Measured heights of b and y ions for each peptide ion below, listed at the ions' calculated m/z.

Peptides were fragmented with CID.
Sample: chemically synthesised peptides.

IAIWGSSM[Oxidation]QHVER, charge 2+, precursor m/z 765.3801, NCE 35
298.213	8	b(3)
304.162	8	y(2)
403.230	12	y(3)
484.292	12	b(4)
495.227	2	y(8)(2+)
523.738	8	y(9)(2+)
540.289	20	y(4)
541.313	8	b(5)
616.777	100	y(10)(2+)
628.345	6	b(6)
668.347	14	y(5)
673.320	76	y(11)(2+)
678.324	2	b(12)(2+)
708.838	26	y(12)(2+)
715.377	8	b(7)
815.383	12	y(6)
862.413	4	b(8)
902.415	22	y(7)
989.447	26	y(8)
990.471	12	b(9)
1046.468	86	y(9)
1127.530	18	b(10)
1226.599	16	b(11)
1232.548	32	y(10)
1345.632	4	y(11)
1355.641	12	b(12)

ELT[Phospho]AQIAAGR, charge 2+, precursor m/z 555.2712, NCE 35
175.119	7	y(1)
232.140	31	y(2)
243.134	12	b(2)
244.153	16	y(5)(2+)
303.178	54	y(3)
308.182	9	y(6)(2+)
343.701	3	y(7)(2+)
374.215	100	y(4)
424.148	4	b(3)
434.208	9	y(8)(2+)
487.299	73	y(5)
490.750	8	y(9)(2+)
495.185	7	b(4)
615.357	37	y(6)
623.244	9	b(5)
686.394	11	y(7)
736.328	10	b(6)
807.365	4	b(7)
867.408	12	y(8)
878.402	4	b(8)
935.423	1	b(9)

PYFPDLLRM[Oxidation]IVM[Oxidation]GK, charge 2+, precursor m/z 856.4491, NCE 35
351.170	33	y(3)
408.192	67	b(3)
620.271	67	b(5)
631.834	33	b(10)(2+)
652.857	100	y(11)(2+)
726.391	100	y(12)(2+)
754.886	33	b(12)(2+)
783.396	33	b(13)(2+)
807.923	67	y(13)(2+)
1092.627	67	y(9)
1262.660	67	b(10)
1304.707	100	y(11)
1361.729	67	b(11)

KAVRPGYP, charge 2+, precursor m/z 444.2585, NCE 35
200.139	2	b(2)
279.134	3	y(2)
299.208	3	b(3)
305.195	2	b(6)(2+)
336.155	3	y(3)
380.211	3	y(7)(2+)
386.727	54	b(7)(2+)
433.208	35	y(4)
455.309	13	b(4)
552.362	3	b(5)
589.309	12	y(5)
609.383	26	b(6)
688.378	49	y(6)
759.415	100	y(7)
772.446	41	b(7)

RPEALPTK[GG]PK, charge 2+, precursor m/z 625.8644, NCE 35
244.166	43	y(2)
254.161	11	b(2)
383.204	7	b(3)
454.241	7	b(4)
486.303	8	y(3)
504.285	6	b(8)(2+)
547.814	3	y(9)(2+)
552.812	3	b(9)(2+)
567.325	42	b(5)
587.351	3	y(4)
664.378	2	b(6)
684.404	22	y(5)
765.425	14	b(7)
797.488	3	y(6)
868.525	11	y(7)
997.568	9	y(8)
1007.563	100	b(8)
1094.620	9	y(9)

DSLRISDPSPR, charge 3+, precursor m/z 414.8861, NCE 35
175.119	11	y(1)
203.066	18	b(2)
228.632	100	y(4)(2+)
236.629	2	b(4)(2+)
272.172	13	y(2)
286.145	15	y(5)(2+)
293.171	4	b(5)(2+)
316.150	5	b(3)
329.661	3	y(6)(2+)
336.687	18	b(6)(2+)
359.204	12	y(3)
386.203	20	y(7)(2+)
394.201	69	b(7)(2+)
442.727	4	b(8)(2+)
456.257	86	y(4)
464.254	26	y(8)(2+)
472.251	11	b(4)
486.243	6	b(9)(2+)
520.796	46	y(9)(2+)
564.312	2	y(10)(2+)
571.283	15	y(5)
585.336	17	b(5)
658.315	4	y(6)
672.367	6	b(6)
771.400	2	y(7)
787.394	26	b(7)